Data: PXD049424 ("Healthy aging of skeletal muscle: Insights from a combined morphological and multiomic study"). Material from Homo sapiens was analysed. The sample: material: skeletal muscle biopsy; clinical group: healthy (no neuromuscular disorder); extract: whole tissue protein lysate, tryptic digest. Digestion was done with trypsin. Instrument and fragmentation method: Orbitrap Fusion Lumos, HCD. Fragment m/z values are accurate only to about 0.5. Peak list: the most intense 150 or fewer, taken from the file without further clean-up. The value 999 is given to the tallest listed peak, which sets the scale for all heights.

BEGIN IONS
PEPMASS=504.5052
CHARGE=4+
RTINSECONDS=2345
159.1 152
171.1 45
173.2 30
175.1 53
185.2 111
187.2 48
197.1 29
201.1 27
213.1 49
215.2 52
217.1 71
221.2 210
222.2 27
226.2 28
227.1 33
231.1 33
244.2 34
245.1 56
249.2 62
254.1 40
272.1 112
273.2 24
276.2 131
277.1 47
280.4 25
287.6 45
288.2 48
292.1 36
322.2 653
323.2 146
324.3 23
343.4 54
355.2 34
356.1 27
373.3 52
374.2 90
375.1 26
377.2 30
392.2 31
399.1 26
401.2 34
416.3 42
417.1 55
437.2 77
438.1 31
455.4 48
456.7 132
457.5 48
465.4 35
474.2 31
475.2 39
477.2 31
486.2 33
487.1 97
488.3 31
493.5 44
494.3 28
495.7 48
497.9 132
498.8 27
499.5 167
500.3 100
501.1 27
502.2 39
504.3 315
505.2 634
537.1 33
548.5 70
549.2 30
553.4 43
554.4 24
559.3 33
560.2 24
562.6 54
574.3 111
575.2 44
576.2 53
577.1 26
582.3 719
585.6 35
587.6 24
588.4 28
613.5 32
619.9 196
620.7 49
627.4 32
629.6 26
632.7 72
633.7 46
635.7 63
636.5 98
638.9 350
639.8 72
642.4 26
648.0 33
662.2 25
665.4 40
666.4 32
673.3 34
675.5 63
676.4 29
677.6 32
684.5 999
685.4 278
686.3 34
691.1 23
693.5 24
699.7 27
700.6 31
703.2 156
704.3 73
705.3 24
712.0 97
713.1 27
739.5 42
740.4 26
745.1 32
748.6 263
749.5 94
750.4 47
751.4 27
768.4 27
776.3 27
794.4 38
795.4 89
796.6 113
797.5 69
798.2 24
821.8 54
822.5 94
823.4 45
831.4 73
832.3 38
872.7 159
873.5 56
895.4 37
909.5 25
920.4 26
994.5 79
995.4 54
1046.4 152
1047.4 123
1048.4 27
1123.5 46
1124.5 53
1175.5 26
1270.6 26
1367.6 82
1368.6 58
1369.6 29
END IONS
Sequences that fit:
1) TGITFKPFEYKEHDFR: high
Modifications: none
Molecular formula: C95H135N23O26
Mass error: -1.6 ppm
Share of listed intensity explained: 43%
Bonds covered: 15 of 15
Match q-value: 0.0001
Neutral mass: 2013.992 Da
Peak labels:
mz,ion
159.1,b(2)
175.1,y(1)
244.2,a(3)
254.1,b(3)-H2O
272.1,b(3)
322.2,y(2)
355.2,b(4)-H2O
373.3,b(4)
437.2,y(3)
438.1,y(3) isotope
456.7,y(10)+++
497.9,y(7)++
499.5,y(11)+++
574.3,y(4)
575.2,y(4) isotope
582.3,y(13)+++
619.9,y(14)+++
638.9,y(15)+++
684.5,y(10)++
703.2,y(5)
704.3,y(5) isotope
748.6,y(11)++
831.4,y(6)
832.3,y(6) isotope
872.7,y(13)++
994.5,y(7)
995.4,y(7) isotope
1123.5,y(8)
1270.6,y(9)
1367.6,y(10)
1368.6,y(10) isotope